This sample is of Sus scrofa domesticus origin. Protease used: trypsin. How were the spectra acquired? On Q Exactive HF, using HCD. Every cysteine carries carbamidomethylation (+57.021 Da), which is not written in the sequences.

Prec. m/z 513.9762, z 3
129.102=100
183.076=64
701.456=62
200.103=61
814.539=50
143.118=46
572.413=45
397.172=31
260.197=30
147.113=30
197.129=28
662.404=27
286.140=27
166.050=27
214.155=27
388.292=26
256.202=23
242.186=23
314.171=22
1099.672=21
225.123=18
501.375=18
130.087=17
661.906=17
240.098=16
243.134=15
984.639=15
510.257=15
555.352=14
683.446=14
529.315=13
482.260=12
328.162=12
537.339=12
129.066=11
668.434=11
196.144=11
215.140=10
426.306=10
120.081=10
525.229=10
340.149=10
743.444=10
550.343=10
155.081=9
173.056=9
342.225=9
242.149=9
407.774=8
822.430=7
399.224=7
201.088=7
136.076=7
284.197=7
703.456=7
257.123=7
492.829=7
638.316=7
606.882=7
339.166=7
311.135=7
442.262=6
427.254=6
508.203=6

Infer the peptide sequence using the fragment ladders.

For the precursor at m/z 513.9762 in charge state 3+, the neutral mass is 1538.907 Da.

y ladder, read from the C-terminal end, beginning with water plus a proton (19.018):
y1 147.113: +128.095 = K
y2 260.197: +113.084 = L/I
y3 388.292: +128.095 = K
y4 501.375: +113.083 = L/I
y5 572.413: +71.038 = A
y6 701.456: +129.043 = E
y7 814.539: +113.083 = L/I
y9 984.639: +170.100 = a gap that could be A + V, or G + L/I
y10 1099.672: +115.033 = D
MH+ exceeds the last y ion by 440.24, corresponding to a gap, not read here

b ions, from the N-terminus, starting at a proton (1.007):
b2 200.103: +199.096 = a gap that could be A + Q
b3 328.162: +128.059 = Q

Across the two ladders, b 328.162 to the complement of y 1099.672: 113.09 = L/I

Combined: {199.096}QLD{170.100}LEALKLK. These steps give only the mass of each gap. L = Leu or Ile.

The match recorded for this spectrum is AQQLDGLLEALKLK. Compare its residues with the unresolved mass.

- AQ: calculated 199.096, observed 199.096
- GL: calculated 170.106, observed 170.100
Calculated mass 1538.903 Da; observed 1538.907 Da.

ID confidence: very strong, 99%
Annotation: 129.102 -> y1-H2O+ | 183.076 -> b2-NH3+ | 701.456 -> y6+ | 200.103 -> b2+ | 814.539 -> y7+ | 572.413 -> y5+ | 260.197 -> y2+ | 147.113 -> y1+ | 662.404 -> y12-NH3++ | 286.140 -> int. LDG | 214.155 -> int. QL-CO | 388.292 -> y3+ | 242.186 -> y2-H2O+ | 314.171 -> int. LEA | 1099.672 -> y10+ | 225.123 -> int. LE-H2O | 501.375 -> y4+ | 130.087 -> y1-NH3+ | 661.906 -> y12-H2O++ | 243.134 -> int. LE | 984.639 -> y9+ | 683.446 -> y6-H2O+ | 328.162 -> b3+ | 215.140 -> int. LE-CO | 426.306 -> int. ALKL | 550.343 -> y10++ | 173.056 -> int. DG | 342.225 -> y6-H2O++ | 242.149 -> int. QL | 407.774 -> y7++ | 822.430 -> b8-NH3+ | 399.224 -> int. LDGL | 201.088 -> int. EA | 284.197 -> int. GLL | 257.123 -> int. QQ | 492.829 -> y9++ | 606.882 -> y11++ | 311.135 -> b3-NH3+ | 427.254 -> int. LLEA